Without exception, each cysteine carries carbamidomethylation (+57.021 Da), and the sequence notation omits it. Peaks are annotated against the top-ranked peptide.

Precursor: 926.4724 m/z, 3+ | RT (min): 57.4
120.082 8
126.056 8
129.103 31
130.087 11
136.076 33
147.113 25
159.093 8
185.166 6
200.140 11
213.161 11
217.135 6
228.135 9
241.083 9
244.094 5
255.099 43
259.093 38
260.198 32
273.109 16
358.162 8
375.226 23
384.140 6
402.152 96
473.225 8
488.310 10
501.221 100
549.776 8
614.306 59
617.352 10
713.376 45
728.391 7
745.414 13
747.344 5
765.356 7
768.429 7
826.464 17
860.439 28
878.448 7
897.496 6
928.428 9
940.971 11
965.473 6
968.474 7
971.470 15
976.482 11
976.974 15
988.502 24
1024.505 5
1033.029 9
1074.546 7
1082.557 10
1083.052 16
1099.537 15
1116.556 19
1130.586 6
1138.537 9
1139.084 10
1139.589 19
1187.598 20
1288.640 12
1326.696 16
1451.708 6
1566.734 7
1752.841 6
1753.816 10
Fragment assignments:
- 147.11: y(1) +K
- 260.20: y(2) +I
- 375.23: y(3) +D
- 488.31: y(4) +L
- 617.35: y(5) +E
- 745.41: y(6) +Q
- 860.44: y(7) +D
- 988.50: y(8) +Q
- 1116.56: y(9) +Q
- 1187.60: y(10) +A
- 1288.64: y(11) +T
- 1451.71: y(12) +Y
- 1566.73: y(13) +D
- 976.48: y(16)²⁺ +AKW
- 1033.03: y(17)²⁺ +I
- 1082.56: y(18)²⁺ +V
- 1139.08: y(19)²⁺ +I
- 273.11: b(2) +[+42.0106]-TE
- 402.15: b(3) +E
- 501.22: b(4) +V
- 614.31: b(5) +I
- 713.38: b(6) +V
- 826.46: b(7) +I
- 897.50: b(8) +A
- 1326.70: b(11) +KWD
- 129.10: y(1)-H2O
- 130.09: y(1)-NH3
- 728.39: y(6)-NH3
- 971.47: y(8)-NH3
- 1099.54: y(9)-NH3
- 549.78: y(9)-H2O²⁺
- 1024.51: y(17)-NH3²⁺
- 1130.59: y(19)-NH3²⁺
- 255.10: b(2)-H2O
- 384.14: b(3)-H2O
- 473.23: a(4)
- 185.17: int VI-CO
- 200.14: int AK
- 213.16: int VI
- 241.08: int EE-H2O
- 244.09: int QD
- 259.09: int EE
- 358.16: int EEV
- 136.08: Imm-Y
- 159.09: Imm-W
- 1083.05: y(18)²⁺ 13C
- 1139.59: y(19)²⁺ 13C
Assignment: [+42.0106]-TEEVIVIAKWDYTAQQDQELDIK
Chance of being right: 0.99
Modified residues: acetylation on the N-terminus | Monoisotopic mass: 2776.3807 Da | Explained intensity: 87% | Bonds covered: 20 of 22 | Organism: Homo sapiens

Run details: Source organism: Homo sapiens. Digestion protease: trypsin. Tandem mass spectra were obtained by HCD.